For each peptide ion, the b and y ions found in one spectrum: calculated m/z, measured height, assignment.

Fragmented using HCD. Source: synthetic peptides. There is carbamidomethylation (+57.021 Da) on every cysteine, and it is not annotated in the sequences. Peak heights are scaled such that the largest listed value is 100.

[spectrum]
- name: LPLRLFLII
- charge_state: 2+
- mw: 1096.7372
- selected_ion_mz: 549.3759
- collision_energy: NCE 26
# m/z | 相対強度 [%] | 帰属
132.102 | 27 | y1+
245.186 | 32 | y2+
370.745 | 11 | b6++
427.287 | 29 | b7++
483.829 | 9 | b8++
492.834 | 15 | y8++
740.482 | 20 | b6+
853.566 | 100 | b7+
887.608 | 11 | y7+
966.650 | 24 | b8+
984.660 | 8 | y8+

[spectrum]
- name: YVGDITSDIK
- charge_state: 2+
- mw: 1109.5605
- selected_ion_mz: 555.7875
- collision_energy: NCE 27
# m/z | 相対強度 [%] | 帰属
147.113 | 1 | y1+
260.197 | 6 | y2+
263.139 | 26 | b2+
320.160 | 2 | b3+
338.697 | 1 | y6++
375.224 | 1 | y3+
435.187 | 3 | b4+
462.256 | 2 | y4+
474.256 | 1 | y9++
548.271 | 1 | b5+
563.304 | 7 | y5+
649.319 | 1 | b6+
676.388 | 7 | y6+
791.415 | 4 | y7+
848.436 | 100 | y8+
851.378 | 1 | b8+
947.504 | 8 | y9+
964.462 | 1 | b9+

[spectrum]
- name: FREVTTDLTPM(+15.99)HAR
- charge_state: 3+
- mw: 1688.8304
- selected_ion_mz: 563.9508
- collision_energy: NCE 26
# m/z | 相対強度 [%] | 帰属
175.119 | 4 | y1+
246.156 | 2 | y2+
314.155 | 56 | y5++
364.679 | 11 | y6++
383.215 | 3 | y3+
421.221 | 8 | y7++
425.209 | 17 | b7++
481.751 | 9 | b8++
530.250 | 2 | y4+
532.275 | 40 | b9++
627.303 | 100 | y5+
629.316 | 2 | y11++
633.336 | 5 | b5+
722.848 | 2 | b12++
728.351 | 16 | y6+
734.383 | 4 | b6+
849.410 | 60 | b7+
962.494 | 32 | b8+
1063.542 | 19 | b9+

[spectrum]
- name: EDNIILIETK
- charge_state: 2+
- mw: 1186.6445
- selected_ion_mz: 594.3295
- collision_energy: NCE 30
# m/z | 相対強度 [%] | 帰属
147.113 | 10 | y1+
245.077 | 11 | b2+
248.160 | 27 | y2+
359.120 | 30 | b3+
377.203 | 23 | y3+
472.204 | 11 | b4+
490.287 | 29 | y4+
585.288 | 6 | b5+
603.371 | 77 | y5+
716.455 | 100 | y6+
829.539 | 14 | y7+
943.582 | 10 | y8+
1041.546 | 1 | b9+
1058.609 | 3 | y9+

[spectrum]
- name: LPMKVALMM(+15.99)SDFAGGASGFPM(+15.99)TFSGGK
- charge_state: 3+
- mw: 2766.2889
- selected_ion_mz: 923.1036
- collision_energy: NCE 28
# m/z | 相対強度 [%] | 帰属
147.113 | 5 | y1+
211.144 | 12 | b2+
261.156 | 14 | y3+
348.188 | 39 | y4+
420.700 | 38 | y8++
494.234 | 8 | y9++
495.256 | 14 | y5+
596.304 | 19 | y6+
617.306 | 21 | b11++
630.290 | 6 | y13++
640.385 | 14 | b6+
690.840 | 7 | b12++
726.358 | 8 | b13++
840.392 | 100 | y8+
987.460 | 15 | y9+
1044.482 | 31 | y10+
1131.514 | 33 | y11+
1202.551 | 9 | y12+
1233.604 | 14 | b11+
1259.573 | 14 | y13+
1316.594 | 37 | y14+
1387.631 | 11 | y15+

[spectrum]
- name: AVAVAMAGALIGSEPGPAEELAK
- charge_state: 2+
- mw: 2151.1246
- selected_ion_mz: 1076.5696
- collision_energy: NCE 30
# m/z | 相対強度 [%] | 帰属
147.113 | 5 | y1+
171.113 | 11 | b2+
218.150 | 7 | y2+
242.150 | 30 | b3+
331.234 | 6 | y3+
341.218 | 16 | b4+
412.255 | 21 | b5+
460.277 | 9 | y4+
543.296 | 18 | b6+
589.319 | 6 | y5+
614.333 | 17 | b7+
671.354 | 17 | b8+
741.396 | 21 | y15++
742.392 | 43 | b9+
757.409 | 17 | y7+
814.430 | 5 | y8+
855.476 | 23 | b10+
911.483 | 100 | y9+
968.560 | 5 | b11+
1040.526 | 9 | y10+
1127.558 | 17 | y11+
1184.579 | 58 | y12+
1297.663 | 25 | y13+
1410.747 | 13 | y14+
1481.785 | 10 | y15+
1538.806 | 12 | y16+
1609.843 | 7 | y17+

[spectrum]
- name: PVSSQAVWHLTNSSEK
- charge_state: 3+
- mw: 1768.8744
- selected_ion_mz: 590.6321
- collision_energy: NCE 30
# m/z | 相対強度 [%] | 帰属
147.113 | 11 | y1+
197.128 | 30 | b2+
276.155 | 3 | y2+
284.160 | 6 | b3+
363.187 | 3 | y3+
450.219 | 5 | y4+
458.230 | 11 | y8++
499.251 | 2 | b5+
551.270 | 8 | y9++
553.293 | 3 | b10++
564.262 | 5 | y5+
570.288 | 10 | b6+
600.804 | 5 | y10++
636.323 | 7 | y11++
665.310 | 19 | y6+
669.357 | 5 | b7+
700.352 | 6 | y12++
743.868 | 14 | y13++
778.394 | 25 | y7+
787.384 | 100 | y14++
836.918 | 30 | y15++
915.453 | 21 | y8+
1101.532 | 24 | y9+
1200.601 | 5 | y10+
1271.638 | 4 | y11+

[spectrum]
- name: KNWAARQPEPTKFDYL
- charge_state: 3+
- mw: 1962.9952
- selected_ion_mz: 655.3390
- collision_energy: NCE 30
# m/z | 相対強度 [%] | 帰属
132.102 | 17 | y1+
243.145 | 21 | b2+
295.165 | 36 | y2+
428.233 | 9 | b7++
541.281 | 57 | b9++
571.299 | 7 | b5+
640.331 | 22 | b11++
685.356 | 13 | y5+
704.378 | 19 | b12++
732.878 | 16 | y12++
768.396 | 37 | y13++
777.912 | 20 | b13++
835.426 | 55 | b14++
861.436 | 95 | y14++
883.456 | 47 | y7+
918.457 | 100 | y15++
1081.554 | 17 | b9+
1109.551 | 10 | y9+

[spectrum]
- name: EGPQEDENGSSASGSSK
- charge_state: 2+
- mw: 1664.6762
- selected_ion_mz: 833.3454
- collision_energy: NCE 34
# m/z | 相対強度 [%] | 帰属
147.113 | 17 | y1+
234.145 | 35 | y2+
321.177 | 18 | y3+
378.198 | 48 | y4+
412.183 | 20 | b4+
465.230 | 100 | y5+
536.267 | 27 | y6+
623.299 | 49 | y7+
740.313 | 53 | y15++
767.353 | 73 | y9+
881.396 | 53 | y10+
1010.439 | 33 | y11+
1125.465 | 61 | y12+
1254.508 | 55 | y13+

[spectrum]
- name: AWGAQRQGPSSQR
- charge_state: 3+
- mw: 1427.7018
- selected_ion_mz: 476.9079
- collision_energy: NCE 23
# m/z | 相対強度 [%] | 帰属
175.119 | 1 | y1+
258.124 | 13 | b2+
287.651 | 1 | y5++
303.178 | 1 | y2+
315.145 | 1 | b3+
316.162 | 1 | y6++
335.675 | 1 | b6++
386.182 | 1 | b4+
390.210 | 1 | y3+
399.704 | 1 | b7++
428.215 | 1 | b8++
458.241 | 1 | y8++
477.242 | 12 | y4+
520.257 | 1 | b10++
522.271 | 4 | y9++
557.789 | 4 | y10++
574.294 | 1 | y5+
586.300 | 100 | y11++
631.316 | 1 | y6+
670.342 | 1 | b6+
679.340 | 3 | y12++
759.374 | 1 | y7+
798.401 | 1 | b7+
855.422 | 1 | b8+

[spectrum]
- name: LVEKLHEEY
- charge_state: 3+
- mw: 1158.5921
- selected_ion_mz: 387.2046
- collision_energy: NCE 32
# m/z | 相対強度 [%] | 帰属
182.081 | 100 | y1+
213.160 | 19 | b2+
409.706 | 9 | y6++
425.245 | 4 | b7++
470.297 | 9 | b4+
474.227 | 7 | y7++
523.761 | 6 | y8++
577.225 | 33 | y4+
583.381 | 6 | b5+
690.309 | 13 | y5+
818.404 | 23 | y6+
947.447 | 18 | y7+

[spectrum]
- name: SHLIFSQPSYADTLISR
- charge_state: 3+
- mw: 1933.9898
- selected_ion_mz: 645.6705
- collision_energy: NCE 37
# m/z | 相対強度 [%] | 帰属
175.119 | 18 | y1+
225.098 | 61 | b2+
262.151 | 14 | y2+
338.182 | 100 | b3+
375.235 | 19 | y3+
451.266 | 50 | b4+
488.319 | 9 | y4+
589.367 | 73 | y5+
598.335 | 33 | b5+
685.367 | 13 | b6+
704.394 | 47 | y6+
775.431 | 67 | y7+
813.425 | 20 | b7+
938.494 | 55 | y8+
1025.526 | 39 | y9+
1122.579 | 48 | y10+